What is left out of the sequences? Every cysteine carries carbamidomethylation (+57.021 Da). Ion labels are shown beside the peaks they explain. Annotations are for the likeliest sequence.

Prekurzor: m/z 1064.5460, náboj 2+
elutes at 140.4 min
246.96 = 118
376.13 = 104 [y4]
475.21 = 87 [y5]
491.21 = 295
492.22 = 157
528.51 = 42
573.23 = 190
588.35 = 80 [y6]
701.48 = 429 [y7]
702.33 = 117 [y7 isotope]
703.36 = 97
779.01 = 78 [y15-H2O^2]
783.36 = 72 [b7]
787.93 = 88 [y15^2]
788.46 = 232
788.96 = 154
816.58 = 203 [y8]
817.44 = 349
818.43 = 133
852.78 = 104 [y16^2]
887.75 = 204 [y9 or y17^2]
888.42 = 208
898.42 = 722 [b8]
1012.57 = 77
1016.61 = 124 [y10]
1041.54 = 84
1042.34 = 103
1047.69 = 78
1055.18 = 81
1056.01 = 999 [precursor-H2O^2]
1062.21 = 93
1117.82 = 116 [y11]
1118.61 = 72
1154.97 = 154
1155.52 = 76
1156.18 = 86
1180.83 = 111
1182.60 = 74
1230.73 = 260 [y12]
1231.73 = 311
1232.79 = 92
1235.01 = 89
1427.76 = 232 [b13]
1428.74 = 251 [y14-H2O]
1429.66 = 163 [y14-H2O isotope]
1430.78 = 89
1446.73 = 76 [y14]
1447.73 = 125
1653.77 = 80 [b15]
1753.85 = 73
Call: (pyro)-QLEAEKTDLTEADIIVSGGR, probability 99%
PTMs: cyclisation to pyroglutamate on the N-terminus
Calculated monoisotopic mass: 2127.0695 Da
Bond coverage: 12 of 19
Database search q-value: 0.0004
Measured neutral mass: 2127.077 Da
Order not shown by the fragments: Q1-A4, E11-A12, S17-R20

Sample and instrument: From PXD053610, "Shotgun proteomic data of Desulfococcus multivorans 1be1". The biological material was derived from Desulfococcus multivorans DSM 2059. Conditions of this sample: strain: 1be1 (DSM 2059); material: cells; extract: whole-cell lysate, tryptic digest (soluble proteins, shotgun). Proteolysis: trypsin. Spectrometer: Bruker Daltonics amaZon series. The fragment scans are low resolution (about ±0.5 m/z).